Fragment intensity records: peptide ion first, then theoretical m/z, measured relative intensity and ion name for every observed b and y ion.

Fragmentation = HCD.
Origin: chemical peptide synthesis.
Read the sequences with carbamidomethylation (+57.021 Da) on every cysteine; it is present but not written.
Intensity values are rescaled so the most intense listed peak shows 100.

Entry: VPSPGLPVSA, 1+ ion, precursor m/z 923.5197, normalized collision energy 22
197.128 [5%] [b2] 373.208 [32%] [y4] 551.319 [100%] [b6] 640.366 [81%] [y7] 648.372 [3%] [b7] 727.398 [28%] [y8] 747.440 [32%] [b8] 824.451 [12%] [y9]
834.472 [14%] [b9]

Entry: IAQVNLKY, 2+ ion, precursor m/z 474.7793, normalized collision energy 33
182.081 [77%] [y1] 185.128 [60%] [b2] 310.176 [64%] [y2] 313.187 [31%] [b3] 382.719 [6%] [y6(2+)] 423.260 [23%] [y3] 526.298 [34%] [b5] 537.303 [35%] [y4]
636.372 [45%] [y5] 764.430 [54%] [y6] 835.467 [100%] [y7]

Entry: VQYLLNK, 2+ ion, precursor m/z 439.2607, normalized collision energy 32
147.113 [21%] [y1] 228.134 [70%] [b2] 261.156 [100%] [y2] 374.240 [71%] [y3] 391.198 [12%] [b3] 487.324 [36%] [y4] 504.282 [6%] [b4] 650.387 [96%] [y5]
778.446 [23%] [y6]

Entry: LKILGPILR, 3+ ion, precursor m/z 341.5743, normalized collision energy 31
175.119 [49%] [y1] 242.186 [17%] [b2] 249.674 [41%] [y4(2+)] 278.184 [2%] [y5(2+)] 288.203 [100%] [y2] 355.270 [12%] [b3] 401.287 [99%] [y3] 455.316 [4%] [y8(2+)]
498.340 [34%] [y4] 525.376 [21%] [b5] 555.361 [35%] [y5] 622.429 [2%] [b6] 668.445 [29%] [y6] 781.529 [8%] [y7]

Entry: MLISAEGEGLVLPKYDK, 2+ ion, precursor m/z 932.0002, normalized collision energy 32
147.113 [8%] [y1] 245.132 [54%] [b2] 262.140 [7%] [y2] 358.216 [10%] [b3] 425.203 [15%] [y3] 445.248 [4%] [b4] 488.297 [1%] [y8(2+)] 516.285 [2%] [b5]
553.298 [7%] [y4] 645.328 [3%] [b6] 650.351 [100%] [y5] 674.361 [1%] [y12(2+)] 702.349 [2%] [b7] 709.880 [2%] [y13(2+)] 753.396 [5%] [y14(2+)] 763.435 [28%] [y6]
809.938 [5%] [y15(2+)] 831.392 [1%] [b8] 862.503 [12%] [y7] 888.413 [5%] [b9] 975.587 [3%] [y8] 1001.497 [2%] [b10] 1032.609 [17%] [y9] 1100.566 [2%] [b11]
1161.651 [4%] [y10] 1218.673 [22%] [y11] 1347.715 [13%] [y12] 1418.753 [10%] [y13] 1505.785 [21%] [y14] 1618.869 [4%] [y15]

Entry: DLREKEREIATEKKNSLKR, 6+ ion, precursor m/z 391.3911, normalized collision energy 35
152.111 [2%] [y2(2+)] 175.119 [99%] [y1] 193.113 [3%] [b3(2+)] 208.653 [6%] [y3(2+)] 229.118 [2%] [b2] 252.169 [19%] [y4(2+)] 291.859 [24%] [y7(3+)] 303.214 [100%] [y2]
309.190 [14%] [y5(2+)] 309.838 [2%] [b7(3+)] 352.853 [7%] [b8(3+)] 368.556 [11%] [y9(3+)] 373.238 [59%] [y6(2+)] 385.219 [11%] [b3] 390.547 [3%] [b9(3+)] 392.235 [13%] [y10(3+)]
416.298 [19%] [y3] 437.285 [33%] [y7(2+)] 447.909 [2%] [b11(3+)] 464.254 [6%] [b7(2+)] 501.806 [9%] [y8(2+)] 503.330 [35%] [y4] 528.775 [11%] [b8(2+)] 552.330 [15%] [y9(2+)]
576.320 [6%] [b14(3+)] 585.317 [9%] [b9(2+)] 587.849 [6%] [y10(2+)] 614.334 [4%] [b15(3+)] 617.373 [42%] [y5] 620.836 [16%] [b10(2+)] 671.360 [6%] [b11(2+)] 743.433 [2%] [y18(3+)]
745.468 [13%] [y6] 873.563 [1%] [y7]

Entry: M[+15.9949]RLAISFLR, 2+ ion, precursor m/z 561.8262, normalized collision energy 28
175.119 [100%] [y1] 288.203 [5%] [y2] 304.144 [14%] [b2] 435.271 [5%] [y3] 488.309 [6%] [y8(2+)] 522.303 [27%] [y4] 601.349 [15%] [b5] 635.388 [20%] [y5]
688.381 [14%] [b6] 706.425 [33%] [y6] 819.509 [60%] [y7] 835.449 [38%] [b7] 948.534 [46%] [b8]

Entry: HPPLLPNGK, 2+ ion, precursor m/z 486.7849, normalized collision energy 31
147.113 [27%] [y1] 204.134 [11%] [y2] 235.119 [53%] [b2] 318.177 [3%] [y3] 369.729 [27%] [y7(2+)] 415.230 [41%] [y4] 418.255 [100%] [y8(2+)] 445.256 [3%] [b4]
528.314 [9%] [y5] 558.340 [11%] [b5] 641.398 [6%] [y6] 655.393 [1%] [b6] 738.451 [40%] [y7] 769.436 [2%] [b7] 835.504 [35%] [y8]

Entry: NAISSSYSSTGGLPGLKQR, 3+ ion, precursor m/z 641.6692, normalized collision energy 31
175.119 [10%] [y1] 186.087 [64%] [b2] 299.171 [49%] [b3] 303.178 [8%] [y2] 349.719 [12%] [y6(2+)] 386.203 [6%] [b4] 431.272 [10%] [y3] 463.283 [4%] [y9(2+)]
513.806 [6%] [y10(2+)] 557.322 [15%] [y11(2+)] 600.838 [31%] [y12(2+)] 682.370 [24%] [y13(2+)] 698.431 [92%] [y6] 725.886 [25%] [y14(2+)] 769.402 [33%] [y15(2+)] 811.515 [5%] [y7]
812.918 [100%] [y16(2+)] 868.536 [11%] [y8] 869.460 [31%] [y17(2+)] 925.558 [30%] [y9] 1026.605 [17%] [y10] 1113.637 [17%] [y11] 1200.670 [22%] [y12]

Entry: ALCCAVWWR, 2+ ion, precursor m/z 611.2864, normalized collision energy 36
175.119 [39%] [y1] 185.128 [20%] [b2] 345.159 [13%] [b3] 361.198 [30%] [y2] 519.226 [4%] [y7(2+)] 547.278 [75%] [y3] 576.227 [1%] [b5] 646.346 [51%] [y4]
717.383 [85%] [y5] 877.414 [100%] [y6] 1037.444 [98%] [y7]